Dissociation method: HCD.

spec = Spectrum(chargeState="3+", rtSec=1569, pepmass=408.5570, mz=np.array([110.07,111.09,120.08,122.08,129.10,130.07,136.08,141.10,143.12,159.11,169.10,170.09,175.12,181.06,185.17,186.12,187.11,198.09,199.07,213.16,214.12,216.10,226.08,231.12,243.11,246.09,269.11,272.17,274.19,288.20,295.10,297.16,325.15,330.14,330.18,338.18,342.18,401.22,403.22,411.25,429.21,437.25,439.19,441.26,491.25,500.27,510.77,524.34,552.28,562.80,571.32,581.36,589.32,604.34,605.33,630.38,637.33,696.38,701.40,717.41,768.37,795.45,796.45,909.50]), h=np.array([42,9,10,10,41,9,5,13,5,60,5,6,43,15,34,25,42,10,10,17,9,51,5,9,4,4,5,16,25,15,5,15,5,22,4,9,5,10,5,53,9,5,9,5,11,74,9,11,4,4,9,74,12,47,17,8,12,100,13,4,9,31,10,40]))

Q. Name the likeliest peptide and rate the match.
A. {"VSQNVDGLHVR": "very strong"}

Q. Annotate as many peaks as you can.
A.
| m/z | ion |
|---|---|
| 110.07 | imm(H) |
| 159.11 | a2 |
| 169.10 | b2-H2O |
| 175.12 | y1 |
| 186.12 | internal NV-CO |
| 187.11 | b2 |
| 198.09 | internal SQ-H2O |
| 214.12 | internal NV |
| 216.10 | internal SQ |
| 243.11 | internal QN |
| 274.19 | y2 |
| 297.16 | b3-H2O |
| 330.14 | internal SQN |
| 342.18 | internal QNV |
| 401.22 | a4 |
| 411.25 | y3 |
| 429.21 | b4 |
| 510.77 | y9-NH3 2+ |
| 524.34 | y4 |
| 562.80 | y10 2+ |
| 581.36 | y5 |
| 696.38 | y6 |
| 795.45 | y7 |
| 909.50 | y8 |

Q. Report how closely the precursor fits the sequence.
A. The expected m/z is 408.5546, making the error +6.0 ppm.

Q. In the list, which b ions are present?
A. b2 and b4.

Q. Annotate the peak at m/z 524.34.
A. m/z 524.34, ion y4, the last 4 residues (LHVR), charge 1+.

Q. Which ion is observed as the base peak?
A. The m/z 696.38 peak is y6, meaning the last 6 residues (DGLHVR), charge 1+.